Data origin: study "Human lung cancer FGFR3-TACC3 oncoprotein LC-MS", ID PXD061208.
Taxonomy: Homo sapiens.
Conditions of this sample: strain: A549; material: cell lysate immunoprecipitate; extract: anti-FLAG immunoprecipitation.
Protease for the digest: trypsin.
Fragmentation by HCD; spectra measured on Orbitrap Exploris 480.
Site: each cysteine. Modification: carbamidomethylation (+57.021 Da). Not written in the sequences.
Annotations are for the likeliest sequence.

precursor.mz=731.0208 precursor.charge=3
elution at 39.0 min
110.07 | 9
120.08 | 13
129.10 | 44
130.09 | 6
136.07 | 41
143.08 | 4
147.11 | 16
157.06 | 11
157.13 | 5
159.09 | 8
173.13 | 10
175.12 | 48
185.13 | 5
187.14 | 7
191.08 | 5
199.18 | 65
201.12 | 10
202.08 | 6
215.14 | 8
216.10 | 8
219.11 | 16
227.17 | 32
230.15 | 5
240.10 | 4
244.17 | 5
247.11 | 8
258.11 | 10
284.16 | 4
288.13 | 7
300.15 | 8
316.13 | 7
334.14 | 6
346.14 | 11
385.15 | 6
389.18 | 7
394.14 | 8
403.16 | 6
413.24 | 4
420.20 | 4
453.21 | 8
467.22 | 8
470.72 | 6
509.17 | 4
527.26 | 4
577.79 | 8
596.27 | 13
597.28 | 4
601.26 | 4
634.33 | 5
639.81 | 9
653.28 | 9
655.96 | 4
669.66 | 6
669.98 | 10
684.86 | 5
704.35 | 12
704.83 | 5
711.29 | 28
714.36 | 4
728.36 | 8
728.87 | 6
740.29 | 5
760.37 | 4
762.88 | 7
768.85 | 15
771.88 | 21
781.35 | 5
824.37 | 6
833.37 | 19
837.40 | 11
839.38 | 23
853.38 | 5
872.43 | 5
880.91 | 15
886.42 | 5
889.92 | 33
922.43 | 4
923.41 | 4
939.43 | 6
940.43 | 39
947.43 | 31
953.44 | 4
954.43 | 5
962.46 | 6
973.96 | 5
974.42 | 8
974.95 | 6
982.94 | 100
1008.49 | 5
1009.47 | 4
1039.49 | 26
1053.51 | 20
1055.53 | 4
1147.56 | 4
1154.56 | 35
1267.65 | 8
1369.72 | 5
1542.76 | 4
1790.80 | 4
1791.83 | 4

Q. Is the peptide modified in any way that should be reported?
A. No.

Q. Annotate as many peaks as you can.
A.
136.07  imm Y
157.13  int. LA-CO
175.12  y1
185.13  int. LA
199.18  a2
227.17  b2
300.15  int. LAD
413.24  b4
453.21  y3
639.81  y10++
653.28  y5
768.85  y12++
781.35  y6
824.37  y13-H2O++
833.37  y13++
880.91  y14-H2O++
889.92  y14++
947.43  y15++
973.96  y16-H2O++
974.42  y16-NH3++
982.94  y16++
1008.49  y8
1009.47  b9-H2O
1039.49  y17++
1147.56  y9-NH3

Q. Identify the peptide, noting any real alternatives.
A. ILADLEEENRNLQAEYDR
Confidence: confident
Also possible: none found

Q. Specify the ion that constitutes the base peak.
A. That peak, m/z 982.94, is y16++: the last 16 residues (ADLEEENRNLQAEYDR), charge 2+.

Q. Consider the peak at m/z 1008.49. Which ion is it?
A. m/z 1008.49 is due to y8, that is, the last 8 residues (NLQAEYDR), charge 1+.

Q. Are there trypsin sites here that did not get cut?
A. Count: 1. Location: after R10.